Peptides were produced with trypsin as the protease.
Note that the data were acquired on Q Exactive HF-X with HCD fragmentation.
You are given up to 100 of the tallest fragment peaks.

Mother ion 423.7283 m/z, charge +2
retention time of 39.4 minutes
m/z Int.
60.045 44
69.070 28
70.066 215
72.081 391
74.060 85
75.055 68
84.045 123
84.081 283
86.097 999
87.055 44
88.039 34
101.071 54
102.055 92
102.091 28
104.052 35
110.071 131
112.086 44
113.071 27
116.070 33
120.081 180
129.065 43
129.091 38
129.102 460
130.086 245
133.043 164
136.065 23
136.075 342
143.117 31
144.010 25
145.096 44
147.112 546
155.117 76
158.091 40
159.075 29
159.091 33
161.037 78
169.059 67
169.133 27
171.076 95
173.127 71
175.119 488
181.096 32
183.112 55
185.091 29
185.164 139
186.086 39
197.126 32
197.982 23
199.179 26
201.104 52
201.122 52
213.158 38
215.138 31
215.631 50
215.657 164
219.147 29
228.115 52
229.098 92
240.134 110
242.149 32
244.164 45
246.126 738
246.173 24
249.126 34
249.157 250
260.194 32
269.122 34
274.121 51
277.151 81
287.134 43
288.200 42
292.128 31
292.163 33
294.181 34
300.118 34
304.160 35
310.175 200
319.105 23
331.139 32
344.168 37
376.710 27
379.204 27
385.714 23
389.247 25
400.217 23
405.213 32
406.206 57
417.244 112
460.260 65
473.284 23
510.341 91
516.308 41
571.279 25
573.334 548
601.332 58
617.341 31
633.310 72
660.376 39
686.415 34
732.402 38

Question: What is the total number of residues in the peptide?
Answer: Residue count: 7.

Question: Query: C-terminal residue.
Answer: It is arginine (R).

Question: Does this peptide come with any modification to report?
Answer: Yes. Reportable: carbamidomethylation on C1.

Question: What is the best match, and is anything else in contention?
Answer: C[+57.0215]IGVIER
Probability: 99%
Close rivals: n/a

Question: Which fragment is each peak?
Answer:
72.081 → immonium V
84.045 → immonium E-H2O
86.097 → immonium L/I
102.055 → immonium E
112.086 → immonium R-NH3
133.043 → a1+
158.091 → y1-NH3+
175.119 → y1+
246.126 → a2+
274.121 → b2+
287.134 → y2-NH3+
304.160 → y2+
331.139 → b3+
400.217 → y3-NH3+
417.244 → y3+
516.308 → y4+
573.334 → y5+
686.415 → y6+

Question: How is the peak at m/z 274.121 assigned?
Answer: At m/z 274.121: b2+, corresponding to the first 2 residues (CI), charge 1+.